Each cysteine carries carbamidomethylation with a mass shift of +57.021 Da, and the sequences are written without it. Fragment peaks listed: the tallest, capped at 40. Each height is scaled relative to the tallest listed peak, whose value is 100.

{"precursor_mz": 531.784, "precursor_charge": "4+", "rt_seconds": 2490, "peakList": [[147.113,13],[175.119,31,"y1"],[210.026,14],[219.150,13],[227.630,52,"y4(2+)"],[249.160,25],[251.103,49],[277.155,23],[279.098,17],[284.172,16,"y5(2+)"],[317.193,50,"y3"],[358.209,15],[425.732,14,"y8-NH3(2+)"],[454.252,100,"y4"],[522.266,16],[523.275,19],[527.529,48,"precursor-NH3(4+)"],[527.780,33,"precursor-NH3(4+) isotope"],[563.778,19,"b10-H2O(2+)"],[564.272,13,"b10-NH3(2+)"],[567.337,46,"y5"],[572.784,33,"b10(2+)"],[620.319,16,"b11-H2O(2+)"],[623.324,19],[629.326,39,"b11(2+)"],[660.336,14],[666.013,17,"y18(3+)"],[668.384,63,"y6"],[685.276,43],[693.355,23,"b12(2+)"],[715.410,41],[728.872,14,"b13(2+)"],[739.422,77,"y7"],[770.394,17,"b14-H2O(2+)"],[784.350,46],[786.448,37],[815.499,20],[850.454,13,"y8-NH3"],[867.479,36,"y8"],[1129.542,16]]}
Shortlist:
- KQ(deam)ELSRDNATLQATLHAAR (confidence 55%)
- KQELSRDN(deam)ATLQATLHAAR (confidence 45%)
Protein match: Laminin subunit alpha-5 (LAMA5, O15230) | Taxon: Homo sapiens

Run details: The sample was obtained from Homo sapiens. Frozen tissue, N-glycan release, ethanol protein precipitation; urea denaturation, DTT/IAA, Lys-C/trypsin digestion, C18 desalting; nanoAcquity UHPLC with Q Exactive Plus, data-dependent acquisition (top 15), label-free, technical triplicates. Sample details: material: lung tissue; clinical group: adjacent non-malignant lung tissue; method: nanoLC-MS/MS, Q Exactive Plus, data-dependent, label-free. The protease used was trypsin. The fragmentation method was HCD.